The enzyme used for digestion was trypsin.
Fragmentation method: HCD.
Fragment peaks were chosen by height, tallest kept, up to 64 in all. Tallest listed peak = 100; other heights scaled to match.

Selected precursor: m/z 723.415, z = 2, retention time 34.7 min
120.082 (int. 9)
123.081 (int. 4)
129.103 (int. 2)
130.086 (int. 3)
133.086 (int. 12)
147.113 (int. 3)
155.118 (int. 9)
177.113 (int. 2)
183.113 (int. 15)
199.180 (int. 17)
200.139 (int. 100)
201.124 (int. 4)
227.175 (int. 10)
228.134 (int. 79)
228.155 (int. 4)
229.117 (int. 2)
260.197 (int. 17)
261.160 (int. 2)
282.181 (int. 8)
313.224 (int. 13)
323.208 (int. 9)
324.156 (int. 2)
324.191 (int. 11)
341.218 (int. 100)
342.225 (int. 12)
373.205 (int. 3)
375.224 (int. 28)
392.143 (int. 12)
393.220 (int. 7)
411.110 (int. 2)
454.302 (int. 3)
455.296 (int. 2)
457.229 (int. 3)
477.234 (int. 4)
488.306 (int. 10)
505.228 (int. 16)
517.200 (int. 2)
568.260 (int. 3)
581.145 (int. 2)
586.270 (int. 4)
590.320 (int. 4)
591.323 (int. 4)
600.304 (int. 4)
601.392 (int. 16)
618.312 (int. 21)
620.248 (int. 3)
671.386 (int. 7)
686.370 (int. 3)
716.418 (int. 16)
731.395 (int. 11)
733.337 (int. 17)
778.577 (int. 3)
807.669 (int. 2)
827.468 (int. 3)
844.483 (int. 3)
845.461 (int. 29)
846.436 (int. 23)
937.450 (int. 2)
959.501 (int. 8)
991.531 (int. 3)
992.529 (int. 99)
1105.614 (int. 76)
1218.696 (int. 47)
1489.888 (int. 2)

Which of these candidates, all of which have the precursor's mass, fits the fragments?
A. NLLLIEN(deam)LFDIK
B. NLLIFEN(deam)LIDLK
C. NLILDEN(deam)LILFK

B fits best.

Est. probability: 99%
Peak annotations: 120.082 = imm F | 129.103 = y1-H2O | 130.086 = y1-NH3 | 147.113 = y1 | 199.180 = int LL-CO | 200.139 = a2 | 201.124 = int N(deam)L-CO | 227.175 = int LL | 228.134 = b2 | 229.117 = int N(deam)L | 260.197 = y2 | 261.160 = int IF | 313.224 = a3 | 323.208 = b3-H2O | 324.191 = b3-NH3 | 341.218 = b3 | 375.224 = y3 | 392.143 = int FEN(deam) | 454.302 = b4 | 457.229 = int N(deam)LID | 488.306 = y4 | 505.228 = int IFEN(deam) | 601.392 = y5 | 716.418 = y6 | 845.461 = y7 | 992.529 = y8 | 1105.614 = y9 | 1218.696 = y10